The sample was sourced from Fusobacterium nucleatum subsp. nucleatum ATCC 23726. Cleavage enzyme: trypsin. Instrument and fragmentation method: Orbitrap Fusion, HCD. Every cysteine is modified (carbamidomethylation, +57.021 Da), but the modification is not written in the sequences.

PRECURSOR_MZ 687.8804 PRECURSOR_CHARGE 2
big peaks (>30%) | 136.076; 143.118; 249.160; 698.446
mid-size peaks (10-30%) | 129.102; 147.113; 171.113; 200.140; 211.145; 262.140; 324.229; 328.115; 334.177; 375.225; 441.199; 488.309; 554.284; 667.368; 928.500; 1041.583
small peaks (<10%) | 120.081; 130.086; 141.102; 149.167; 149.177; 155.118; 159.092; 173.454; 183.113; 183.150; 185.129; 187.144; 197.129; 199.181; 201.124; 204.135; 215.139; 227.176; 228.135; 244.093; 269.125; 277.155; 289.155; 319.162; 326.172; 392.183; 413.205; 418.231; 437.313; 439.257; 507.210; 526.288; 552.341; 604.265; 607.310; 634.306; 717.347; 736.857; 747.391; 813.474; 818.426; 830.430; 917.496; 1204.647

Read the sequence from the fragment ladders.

With a charge of 2+, the precursor at m/z 687.8804 amounts to 1373.746 Da as a neutral molecule.

For the y series, read from the C-terminus and start from water plus a proton (19.018):
y1 147.113: +128.095 = K
y2 262.140: +115.027 = D
y3 375.225: +113.085 = L/I
y4 488.309: +113.084 = L/I
y6 698.446: +210.137 = maybe L/I + P; order not shown
y7 813.474: +115.028 = D
y8 928.500: +115.026 = D
y9 1041.583: +113.083 = L/I
y10 1204.647: +163.064 = Y
Taking the last y ion from MH+ leaves 170.11 = maybe A + V, or G + L/I; order not shown

b ladder (N-terminus first), start = proton (1.007):
b2 171.113: +170.106 = maybe A + V, or G + L/I; order not shown
b3 334.177: +163.064 = Y

From these steps alone: <170.106>YLDD<210.137>LLDK. I and L are not distinguished.

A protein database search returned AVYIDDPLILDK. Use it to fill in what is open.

170.106: AV, 170.106 by calculation
210.137: PL, 210.137 by calculation
The whole peptide comes to 1373.744 Da, against 1373.746 measured.

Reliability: 99%
Peak assignments:
y1-H2O	129.10
y1-NH3	130.09
Y immonium	136.08
a2	143.12
y1	147.11
b2	171.11
PL-CO internal	183.15
LI-CO internal	199.18
PL internal	211.15
LI internal	227.18
YI-CO internal	249.16
y2	262.14
YI internal	277.16
PLI internal	324.23
DPL internal	326.17
DDP internal	328.12
b3	334.18
y3	375.23
YID internal	392.18
PLIL internal	437.31
DPLI internal	439.26
IDDP internal	441.20
y4	488.31
YIDD internal	507.21
PLILD internal	552.34
y6	698.45
y7	813.47
y8	928.50
y9	1041.58
y10	1204.65